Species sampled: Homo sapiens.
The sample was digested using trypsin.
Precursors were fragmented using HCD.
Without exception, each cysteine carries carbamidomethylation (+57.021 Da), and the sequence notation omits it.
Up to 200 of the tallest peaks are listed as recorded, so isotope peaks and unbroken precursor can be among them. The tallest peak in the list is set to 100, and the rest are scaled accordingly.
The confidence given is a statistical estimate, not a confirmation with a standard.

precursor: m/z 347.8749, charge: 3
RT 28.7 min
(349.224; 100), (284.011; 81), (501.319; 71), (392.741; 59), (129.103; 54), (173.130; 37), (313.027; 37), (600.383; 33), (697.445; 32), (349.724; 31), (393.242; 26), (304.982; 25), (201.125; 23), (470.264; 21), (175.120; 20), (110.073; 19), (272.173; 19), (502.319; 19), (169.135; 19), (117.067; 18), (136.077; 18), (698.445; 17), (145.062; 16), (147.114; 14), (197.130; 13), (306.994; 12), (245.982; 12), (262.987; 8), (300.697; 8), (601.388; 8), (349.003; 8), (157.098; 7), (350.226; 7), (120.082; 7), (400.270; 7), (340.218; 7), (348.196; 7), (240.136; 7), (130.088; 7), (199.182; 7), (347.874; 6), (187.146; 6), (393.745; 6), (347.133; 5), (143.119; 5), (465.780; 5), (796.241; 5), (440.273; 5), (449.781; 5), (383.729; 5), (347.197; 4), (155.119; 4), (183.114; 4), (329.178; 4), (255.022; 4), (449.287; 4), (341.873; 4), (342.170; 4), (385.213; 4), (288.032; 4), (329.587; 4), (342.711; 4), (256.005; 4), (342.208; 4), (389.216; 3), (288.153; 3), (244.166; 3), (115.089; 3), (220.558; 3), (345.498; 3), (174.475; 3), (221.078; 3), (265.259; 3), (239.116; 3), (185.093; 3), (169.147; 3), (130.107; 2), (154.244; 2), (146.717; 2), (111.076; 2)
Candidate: GSLSPVTKPR [0.99]
Modified residues: none | Calculated mass: 1040.5978 Da | Mass error: +4.8 ppm | Bond coverage: 8 of 9 | Source protein: Glutamate receptor-interacting protein 1 (GRIP1, Q9Y3R0) | Location: 844-853 | Taxon: Homo sapiens | Neutral mass: 1040.603 Da
Peak annotations: a2 (117.07) | b2 (145.06) | y1 (175.12) | b3-H2O (240.14) | y2 (272.17) | y5++ (300.70) | y6-H2O++ (340.22) | precursor-H2O+++ (341.87) | precursor-H2O+++ 13C (342.21) | precursor+++ (347.87) | int. SLSP (385.21) | y7++ (392.74) | y7++ 13C (393.24) | y7++ 13C2 (393.75) | y3 (400.27) | y8-H2O++ (440.27) | y8++ (449.29) | y4 (501.32) | y4 13C (502.32) | y5 (600.38) | y5 13C (601.39) | y6 (697.45) | y6 13C (698.45)